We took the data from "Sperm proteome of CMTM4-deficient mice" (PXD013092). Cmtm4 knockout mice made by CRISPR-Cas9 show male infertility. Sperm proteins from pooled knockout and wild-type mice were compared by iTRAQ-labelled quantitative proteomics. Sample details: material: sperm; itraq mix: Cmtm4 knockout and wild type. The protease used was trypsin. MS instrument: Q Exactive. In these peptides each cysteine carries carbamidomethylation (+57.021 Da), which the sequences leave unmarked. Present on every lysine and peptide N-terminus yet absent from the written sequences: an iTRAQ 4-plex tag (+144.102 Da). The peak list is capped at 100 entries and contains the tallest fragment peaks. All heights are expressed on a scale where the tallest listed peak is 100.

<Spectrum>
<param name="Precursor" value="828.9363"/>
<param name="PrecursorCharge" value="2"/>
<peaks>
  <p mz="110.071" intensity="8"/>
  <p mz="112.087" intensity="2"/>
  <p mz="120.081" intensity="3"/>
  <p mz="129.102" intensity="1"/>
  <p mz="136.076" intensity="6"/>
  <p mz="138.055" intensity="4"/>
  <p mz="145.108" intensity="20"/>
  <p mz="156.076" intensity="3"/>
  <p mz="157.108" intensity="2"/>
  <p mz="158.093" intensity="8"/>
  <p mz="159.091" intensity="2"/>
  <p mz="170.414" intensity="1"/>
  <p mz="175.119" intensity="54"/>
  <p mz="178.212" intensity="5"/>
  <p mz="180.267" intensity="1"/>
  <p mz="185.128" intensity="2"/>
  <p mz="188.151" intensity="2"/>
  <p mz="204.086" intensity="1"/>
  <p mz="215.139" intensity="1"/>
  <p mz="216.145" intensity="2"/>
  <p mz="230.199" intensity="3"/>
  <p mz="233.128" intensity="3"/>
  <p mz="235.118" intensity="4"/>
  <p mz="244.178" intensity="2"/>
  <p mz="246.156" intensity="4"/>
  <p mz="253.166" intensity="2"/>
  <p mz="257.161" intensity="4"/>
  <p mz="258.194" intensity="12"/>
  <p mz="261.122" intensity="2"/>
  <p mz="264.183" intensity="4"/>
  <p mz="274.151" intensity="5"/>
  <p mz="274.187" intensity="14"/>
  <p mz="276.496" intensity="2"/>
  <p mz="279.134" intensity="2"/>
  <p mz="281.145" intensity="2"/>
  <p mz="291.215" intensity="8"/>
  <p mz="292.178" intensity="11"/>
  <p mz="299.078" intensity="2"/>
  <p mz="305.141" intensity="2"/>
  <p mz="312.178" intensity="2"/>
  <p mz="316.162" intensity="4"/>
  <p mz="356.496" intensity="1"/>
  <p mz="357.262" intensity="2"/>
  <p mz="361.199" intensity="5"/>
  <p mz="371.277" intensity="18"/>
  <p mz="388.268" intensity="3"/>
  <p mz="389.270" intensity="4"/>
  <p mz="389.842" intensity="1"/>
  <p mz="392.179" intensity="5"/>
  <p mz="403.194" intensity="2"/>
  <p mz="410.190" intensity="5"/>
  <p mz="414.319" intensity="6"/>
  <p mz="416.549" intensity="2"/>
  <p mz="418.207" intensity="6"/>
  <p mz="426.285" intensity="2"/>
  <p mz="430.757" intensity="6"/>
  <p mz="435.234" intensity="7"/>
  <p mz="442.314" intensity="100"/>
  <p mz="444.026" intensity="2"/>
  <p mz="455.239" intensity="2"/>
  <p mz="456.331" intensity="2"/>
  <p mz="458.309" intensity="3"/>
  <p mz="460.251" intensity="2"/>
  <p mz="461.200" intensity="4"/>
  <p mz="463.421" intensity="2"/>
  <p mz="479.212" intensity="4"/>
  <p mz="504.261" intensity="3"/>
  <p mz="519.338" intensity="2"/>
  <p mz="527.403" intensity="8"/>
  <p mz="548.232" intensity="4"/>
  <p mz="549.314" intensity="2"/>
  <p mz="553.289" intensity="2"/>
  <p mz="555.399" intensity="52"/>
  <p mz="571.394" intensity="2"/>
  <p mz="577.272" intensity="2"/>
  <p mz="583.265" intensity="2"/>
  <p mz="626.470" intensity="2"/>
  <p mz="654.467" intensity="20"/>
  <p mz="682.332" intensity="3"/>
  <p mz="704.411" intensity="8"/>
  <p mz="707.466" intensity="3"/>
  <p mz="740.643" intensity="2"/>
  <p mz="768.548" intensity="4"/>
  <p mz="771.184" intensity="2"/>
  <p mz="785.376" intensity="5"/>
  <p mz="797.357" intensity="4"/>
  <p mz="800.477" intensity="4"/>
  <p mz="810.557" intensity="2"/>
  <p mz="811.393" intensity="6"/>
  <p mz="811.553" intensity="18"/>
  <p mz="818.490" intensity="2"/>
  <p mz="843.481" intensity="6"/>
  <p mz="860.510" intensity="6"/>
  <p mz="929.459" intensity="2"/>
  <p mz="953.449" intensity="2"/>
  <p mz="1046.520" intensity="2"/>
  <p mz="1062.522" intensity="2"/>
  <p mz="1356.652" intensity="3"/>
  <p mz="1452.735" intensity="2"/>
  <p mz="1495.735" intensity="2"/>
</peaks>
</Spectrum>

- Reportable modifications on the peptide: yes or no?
  No modification to report.

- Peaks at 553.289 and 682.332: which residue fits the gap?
  The gap comes to 129.043. The residue that fits is glutamate (E), residue mass 129.043.

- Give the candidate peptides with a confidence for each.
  {"FFNEDGVIRPYR": "99%"}

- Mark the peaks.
    112.087 imm. R-NH3
  120.081 imm. F
  136.076 imm. Y
  145.108 whole tag
  157.108 y1-H2O
  158.093 y1-NH3
  175.119 y1
  264.183 a1
  292.178 b1
  418.207 y3-NH3
  426.285 int. GVIR
  430.757 y7^2
  435.234 y3
  553.289 b3
  682.332 b4
  797.357 b5
  843.481 y7-NH3
  860.510 y7
  953.449 b7

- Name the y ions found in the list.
  y1, y3 and y7.

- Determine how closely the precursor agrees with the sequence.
  theoretical_mz=828.9344; error=+2.3 ppm.

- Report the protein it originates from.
  Intermembrane lipid transfer protein VPS13A (Vps13a, Q5H8C4), residues 3033 to 3044.